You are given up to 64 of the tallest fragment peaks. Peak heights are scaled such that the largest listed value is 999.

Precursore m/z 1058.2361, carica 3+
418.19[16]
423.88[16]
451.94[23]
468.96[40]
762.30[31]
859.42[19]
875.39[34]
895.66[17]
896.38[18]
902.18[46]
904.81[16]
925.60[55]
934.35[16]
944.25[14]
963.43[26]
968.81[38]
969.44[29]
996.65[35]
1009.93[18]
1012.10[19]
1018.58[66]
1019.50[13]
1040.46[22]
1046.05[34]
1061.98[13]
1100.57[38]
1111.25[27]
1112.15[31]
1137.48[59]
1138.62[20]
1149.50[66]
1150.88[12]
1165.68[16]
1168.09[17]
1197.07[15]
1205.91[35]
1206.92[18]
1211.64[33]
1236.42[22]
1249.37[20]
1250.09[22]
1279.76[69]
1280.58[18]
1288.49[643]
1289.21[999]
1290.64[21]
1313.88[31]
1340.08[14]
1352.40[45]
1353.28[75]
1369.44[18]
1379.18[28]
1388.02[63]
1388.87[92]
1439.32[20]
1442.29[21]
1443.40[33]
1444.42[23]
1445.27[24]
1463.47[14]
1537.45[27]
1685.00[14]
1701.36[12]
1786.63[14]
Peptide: GQVLAKPGSITPHTTFTAEVYVLSKEEGGR [99%]
Modifications: none; Elemental formula: C141H226N38O45; Calculated monoisotopic mass: 3171.6564 Da; Cleavages seen: 9 of 29; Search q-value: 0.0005; Protein match: Elongation factor Tu (tuf, A0A2T5IP87); Location: 291-320; Species: Trichococcus patagoniensis; Neutral mass: 3171.686 Da; Stretches of unproven order: G1-Q2, V3-A5, P7-G8, S9-E19, Y21-V22, S24-K25, E26-R30
Labelled peaks:
762.30 → y7
875.39 → y8
902.18 → y25³⁺
968.81 → b19²⁺
996.65 → y28³⁺
1018.58 → b20²⁺
1137.48 → y10
1138.62 → y10 isotope
1211.64 → y22²⁺
1236.42 → y11
1279.76 → y24-H2O²⁺
1288.49 → y24²⁺
1313.88 → b25²⁺
1379.18 → y26-H2O²⁺

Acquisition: Derived from Trichococcus patagoniensis. Sample details: strain: DSM 18806T; material: cells; treatment: growth at 0 °C; extract: French press lysate, in-gel tryptic digest; fraction: gel slice c. Protein cleavage by trypsin. Data were collected with CID fragmentation on LTQ Orbitrap. Fragments were measured at unit resolution, so match them within 0.5 m/z.